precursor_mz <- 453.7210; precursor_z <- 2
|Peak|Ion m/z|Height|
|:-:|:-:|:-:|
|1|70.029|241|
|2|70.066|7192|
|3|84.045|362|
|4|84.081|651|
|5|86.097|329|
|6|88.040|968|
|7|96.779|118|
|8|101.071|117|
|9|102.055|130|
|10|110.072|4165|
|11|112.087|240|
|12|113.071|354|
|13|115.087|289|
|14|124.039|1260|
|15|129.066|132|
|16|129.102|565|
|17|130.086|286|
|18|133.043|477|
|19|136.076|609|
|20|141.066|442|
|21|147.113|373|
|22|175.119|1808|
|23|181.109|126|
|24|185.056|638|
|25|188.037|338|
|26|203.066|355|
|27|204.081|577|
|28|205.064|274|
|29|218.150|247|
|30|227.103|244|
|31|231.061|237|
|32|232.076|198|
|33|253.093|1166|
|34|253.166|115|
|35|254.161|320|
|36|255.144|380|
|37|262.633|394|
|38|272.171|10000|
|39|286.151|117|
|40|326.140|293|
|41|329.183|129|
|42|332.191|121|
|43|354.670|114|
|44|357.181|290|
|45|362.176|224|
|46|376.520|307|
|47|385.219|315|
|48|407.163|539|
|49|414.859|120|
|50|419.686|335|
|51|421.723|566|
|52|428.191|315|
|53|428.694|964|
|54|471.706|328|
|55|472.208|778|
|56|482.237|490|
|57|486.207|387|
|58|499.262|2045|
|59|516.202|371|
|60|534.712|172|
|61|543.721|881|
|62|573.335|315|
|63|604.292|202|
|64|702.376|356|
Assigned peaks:
* 147.113 = y1 +K
* 218.150 = y2 +A
* 332.191 = y3 +N
* 573.335 = y6 +GAI
* 702.376 = y7 +E
* 205.064 = b2 +GM(+15.99)
* 129.102 = y1-H2O
* 130.086 = y1-NH3
* 141.066 = b2-CH4SO
* 421.723 = prec-CH4SO^2
* 84.045 = Imm-E-H2O
* 84.081 = Imm-K-NH3
* 86.097 = Imm-L/I
* 102.055 = Imm-E
Candidate: GM(+15.99)EGAINAK
Probability: 0.90
Modifications: oxidation on M2
Calculated mass: 905.4277 Da
Precursor mass error: -0.2 ppm
Matched intensity: 10%
Cleavages seen: 5 of 8
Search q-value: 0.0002
Protein: Isocitrate dehydrogenase [NADP] (icd, P08200)
Position in protein: 379-387
Protein's organism: Escherichia coli
Neutral mass: 905.427 Da
Stretches of unproven order: G1-M2, G4-I6

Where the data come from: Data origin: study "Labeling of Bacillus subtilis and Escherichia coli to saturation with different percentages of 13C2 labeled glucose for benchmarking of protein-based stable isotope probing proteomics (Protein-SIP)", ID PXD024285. The study's record names Escherichia coli and Bacillus subtilis subsp. subtilis 6051-HGW. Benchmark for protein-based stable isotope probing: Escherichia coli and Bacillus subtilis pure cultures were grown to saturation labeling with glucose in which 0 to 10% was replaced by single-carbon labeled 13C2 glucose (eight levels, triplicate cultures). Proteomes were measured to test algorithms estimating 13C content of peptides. Sample details: strain: K12; material: cells; medium: M9 minimal medium with glucose; treatment: glucose-2-13C labeling; dose: 0% 13C2 glucose (natural abundance). The proteins underwent trypsin digestion. The peptide ions were fragmented by HCD; the mass spectrometer was Q Exactive Plus.